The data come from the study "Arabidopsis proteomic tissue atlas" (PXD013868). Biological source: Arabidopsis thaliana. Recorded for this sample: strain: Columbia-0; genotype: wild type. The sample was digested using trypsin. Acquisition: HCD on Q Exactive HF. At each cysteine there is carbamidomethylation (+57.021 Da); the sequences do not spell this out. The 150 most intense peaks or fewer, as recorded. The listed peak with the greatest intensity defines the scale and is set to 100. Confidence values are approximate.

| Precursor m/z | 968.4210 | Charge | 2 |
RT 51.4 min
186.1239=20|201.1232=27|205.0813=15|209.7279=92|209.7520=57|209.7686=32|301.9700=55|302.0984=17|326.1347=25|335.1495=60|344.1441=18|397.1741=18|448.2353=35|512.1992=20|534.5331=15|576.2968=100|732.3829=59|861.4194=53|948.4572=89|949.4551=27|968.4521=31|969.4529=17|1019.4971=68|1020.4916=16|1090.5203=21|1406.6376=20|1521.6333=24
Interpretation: EVDADSNDAASEGVQLCR, confident, 99%
Mods: only the fixed ones
Chemical formula: C75H122N24O34S
Calculated mass: 1934.8276 Da
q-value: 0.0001
Neutral mass: 1934.827 Da
Stretches of unproven order: E1-D3, S6-D8, G13-V14, C17-R18
Peaks accounted for: 201.1232 a2, 302.0984 internal DAD, 326.1347 b3-H2O, 335.1495 y2, 344.1441 b3, 397.1741 b4-H2O, 448.2353 y3, 512.1992 b5-H2O, 576.2968 y4, 732.3829 y6, 861.4194 y7, 948.4572 y8, 949.4551 y8 M+1, 1019.4971 y9, 1020.4916 y9 M+1, 1090.5203 y10, 1406.6376 y13, 1521.6333 y14